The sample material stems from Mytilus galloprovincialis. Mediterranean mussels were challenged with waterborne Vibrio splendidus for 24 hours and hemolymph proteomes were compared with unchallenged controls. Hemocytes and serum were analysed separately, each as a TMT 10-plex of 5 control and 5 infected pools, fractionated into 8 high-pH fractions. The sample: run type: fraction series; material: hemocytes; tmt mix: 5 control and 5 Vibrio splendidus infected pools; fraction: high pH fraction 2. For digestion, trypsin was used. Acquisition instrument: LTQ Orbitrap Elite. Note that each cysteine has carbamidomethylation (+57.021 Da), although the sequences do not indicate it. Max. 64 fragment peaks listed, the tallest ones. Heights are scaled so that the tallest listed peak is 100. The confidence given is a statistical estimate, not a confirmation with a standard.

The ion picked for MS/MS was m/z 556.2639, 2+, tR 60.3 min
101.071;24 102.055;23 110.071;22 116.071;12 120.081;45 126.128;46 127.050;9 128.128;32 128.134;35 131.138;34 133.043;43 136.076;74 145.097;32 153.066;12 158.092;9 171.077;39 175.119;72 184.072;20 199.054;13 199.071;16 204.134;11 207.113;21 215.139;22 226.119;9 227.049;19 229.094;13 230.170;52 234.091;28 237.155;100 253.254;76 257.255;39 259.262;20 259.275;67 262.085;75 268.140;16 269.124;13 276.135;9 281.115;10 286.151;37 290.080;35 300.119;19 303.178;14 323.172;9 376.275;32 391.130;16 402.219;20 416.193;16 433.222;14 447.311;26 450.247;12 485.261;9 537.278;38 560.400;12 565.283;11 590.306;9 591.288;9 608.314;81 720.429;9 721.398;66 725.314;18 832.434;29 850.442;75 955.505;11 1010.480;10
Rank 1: TCEIASFQR
Probability correct: 0.99
Lower-ranked matches: none
Modified residues: only the fixed ones | Error: +0.4 ppm | Share of listed intensity explained: 40% | Bonds covered: 8 of 8 | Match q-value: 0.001 | Protein's organism: Mytilus galloprovincialis | Neutral mass: 1110.513 Da
Ion assignments: 608.314 y5, 262.085 b2, 850.442 y7, 175.119 y1, 721.398 y6, 120.081 F immonium, 133.043 C(cam) immonium, 537.278 y4, 286.151 y2-NH3, 832.434 y7-H2O, 234.091 a2, 101.071 Q immonium, 102.055 E immonium, 391.130 b3, 433.222 y3-NH3, 303.178 y2, 450.247 y3, 1010.480 y8, 158.092 y1-NH3, 591.288 y5-NH3, 590.306 y5-H2O